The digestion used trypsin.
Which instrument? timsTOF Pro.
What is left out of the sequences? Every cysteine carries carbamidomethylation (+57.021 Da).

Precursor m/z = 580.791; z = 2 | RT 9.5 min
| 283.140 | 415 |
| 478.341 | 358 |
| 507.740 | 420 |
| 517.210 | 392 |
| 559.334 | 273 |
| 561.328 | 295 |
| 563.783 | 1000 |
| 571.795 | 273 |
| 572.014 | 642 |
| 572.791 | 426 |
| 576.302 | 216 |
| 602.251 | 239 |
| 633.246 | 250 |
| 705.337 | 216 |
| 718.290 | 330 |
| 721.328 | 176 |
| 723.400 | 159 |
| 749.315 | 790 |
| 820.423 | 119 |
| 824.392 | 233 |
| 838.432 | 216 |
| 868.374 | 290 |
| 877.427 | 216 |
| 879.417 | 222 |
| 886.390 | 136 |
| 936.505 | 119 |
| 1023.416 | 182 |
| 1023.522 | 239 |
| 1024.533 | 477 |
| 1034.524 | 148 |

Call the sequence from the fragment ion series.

The precursor m/z of 580.791 at charge 2+ translates to a neutral mass of 1159.567 Da.

From the C-terminus, the y series, with water plus one proton (19.018) as its origin:
y ion 559.334: +540.316 = residues not identified by this step
y ion 936.505: +377.171 = residues not identified by this step
y ion 1023.522: +87.017 = S
From the final y ion to the full peptide (MH+): 137.05 = H

Start at 1.007 (a proton) and follow the b series from the N-terminus:
b ion 602.251: +601.244 = residues not identified by this step
b ion 749.315: +147.064 = F
b ion 886.390: +137.075 = H
Subtract the last b ion from the whole peptide (MH+, less water): 256.17 = tentatively K + K

That gives HS[377.171]FH[256.17]; these steps do not settle the rest.

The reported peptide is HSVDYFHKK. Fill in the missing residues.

VDY accounts for the 377.171 gap (calc. 377.159).
KK accounts for the 256.17 gap (calc. 256.190).
Calculated mass 1159.577 Da; observed 1159.567 Da.

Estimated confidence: highly likely, 90%
Peak labels: {"749.315": "b6", "507.740": "b8^2", "868.374": "b7-18", "559.334": "y4", "571.795": "precursor-18^2", "602.251": "b5", "1023.522": "y8", "721.328": "a6", "886.390": "b7", "936.505": "y7"}